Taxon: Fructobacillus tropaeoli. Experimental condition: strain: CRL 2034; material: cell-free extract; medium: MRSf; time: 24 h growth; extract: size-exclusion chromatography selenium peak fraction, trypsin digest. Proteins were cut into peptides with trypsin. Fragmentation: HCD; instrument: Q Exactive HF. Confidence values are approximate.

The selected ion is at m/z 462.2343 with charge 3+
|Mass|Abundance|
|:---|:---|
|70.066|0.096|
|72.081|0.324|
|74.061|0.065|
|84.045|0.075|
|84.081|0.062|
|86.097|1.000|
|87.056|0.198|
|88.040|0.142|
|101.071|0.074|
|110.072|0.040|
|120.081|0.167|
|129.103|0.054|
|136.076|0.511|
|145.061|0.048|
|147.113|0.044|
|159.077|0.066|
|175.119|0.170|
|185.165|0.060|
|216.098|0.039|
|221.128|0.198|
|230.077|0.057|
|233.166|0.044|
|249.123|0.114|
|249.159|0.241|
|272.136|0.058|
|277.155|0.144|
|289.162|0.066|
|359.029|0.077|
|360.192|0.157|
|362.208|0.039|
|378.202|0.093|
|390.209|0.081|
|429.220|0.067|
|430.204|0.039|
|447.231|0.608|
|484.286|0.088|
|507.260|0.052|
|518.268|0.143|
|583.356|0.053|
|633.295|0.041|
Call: YLTFLNDAGTNR
Confidence: confident, 99%
Modified residues: none
Chemical formula: C61H93N17O20
Theoretical neutral mass: 1383.6783 Da
Source protein: Redox-sensing transcriptional repressor Rex (rex, A0A3F3GZ95)
Position in protein: 21-32
Species: Fructobacillus tropaeoli
Order taken from the database: Y1-L2, F4-N6
Explained peaks: y(1) +R at 175.119; y(2) +N at 289.162; y(3) +T at 390.209; y(4) +G at 447.231; y(5) +A at 518.268; y(6) +D at 633.295; b(2) +YL at 277.155; b(3) +T at 378.202; y(2)-NH3 at 272.136; y(4)-H2O at 429.220; y(4)-NH3 at 430.204; b(3)-H2O at 360.192; b(4)-H2O at 507.260; a(2) at 249.159; int GT at 159.077; int TN at 216.098; int TF-CO at 221.128; int ND at 230.077; int TF at 249.123; int LTF at 362.208; immonium T at 74.061; immonium L/I at 86.097; immonium N at 87.056; immonium D at 88.040; immonium F at 120.081; immonium Y at 136.076